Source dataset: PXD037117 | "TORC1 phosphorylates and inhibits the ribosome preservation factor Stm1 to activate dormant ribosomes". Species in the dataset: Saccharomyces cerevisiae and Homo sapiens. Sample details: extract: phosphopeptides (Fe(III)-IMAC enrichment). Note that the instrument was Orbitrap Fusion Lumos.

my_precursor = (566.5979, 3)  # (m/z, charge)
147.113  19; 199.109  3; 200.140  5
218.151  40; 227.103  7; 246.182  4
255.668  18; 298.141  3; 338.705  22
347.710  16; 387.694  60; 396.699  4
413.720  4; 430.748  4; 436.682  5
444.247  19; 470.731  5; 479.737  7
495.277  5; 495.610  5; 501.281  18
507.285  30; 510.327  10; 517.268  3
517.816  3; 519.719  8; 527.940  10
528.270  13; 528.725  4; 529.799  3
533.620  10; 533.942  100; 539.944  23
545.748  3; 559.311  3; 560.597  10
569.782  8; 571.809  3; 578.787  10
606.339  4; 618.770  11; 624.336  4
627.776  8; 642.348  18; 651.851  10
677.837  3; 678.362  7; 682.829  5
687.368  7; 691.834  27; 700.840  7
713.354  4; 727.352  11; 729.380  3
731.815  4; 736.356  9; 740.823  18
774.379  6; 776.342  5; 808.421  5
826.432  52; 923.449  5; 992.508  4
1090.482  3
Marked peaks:
- 147.113: y1
- 218.151: y2
- 444.247: y4
- 642.348: y6
- 729.380: y7
- 826.432: y8
- 413.720: y8++
- 1090.482: y10
- 545.748: y10++
- 436.682: b6++
- 528.725: b8++
- 627.776: b10++
- 740.823: b12++
- 776.342: b13++
- 200.140: y2-H2O
- 528.270: y5-NH3
- 624.336: y6-H2O
- 808.421: y8-H2O
- 992.508: y10-H3PO4
- 510.327: b4-H3PO4
- 255.668: b4-H3PO4++
- 774.379: b6-H3PO4
- 387.694: b6-H3PO4++
- 479.737: b8-H3PO4++
- 519.719: b8-H2O++
- 578.787: b10-H3PO4++
- 618.770: b10-H2O++
- 691.834: b12-H3PO4++
- 731.815: b12-H2O++
- 727.352: b13-H3PO4++
- 533.942: parent-H3PO4+++
- 560.597: parent-H2O+++
- 199.109: int. PT
- 227.103: int. PE
- 298.141: int. PEA
Match: RKRS[Phospho]PS[Phospho]PSPTPEAK
Confidence in the match: firm, 99%
Close rivals: -
Modifications: phosphorylation on S4 and phosphorylation on S6
Elemental formula: C65H114N22O27P2
Calculated monoisotopic mass: 1696.7699 Da
Precursor mass error: +1.2 ppm
Share of listed intensity explained: 69%
Bond coverage: 7 of 13
Precursor neutral mass: 1696.772 Da
Residues the ladder does not order: R1-S4, P5-S6, P9-T10, P11-E12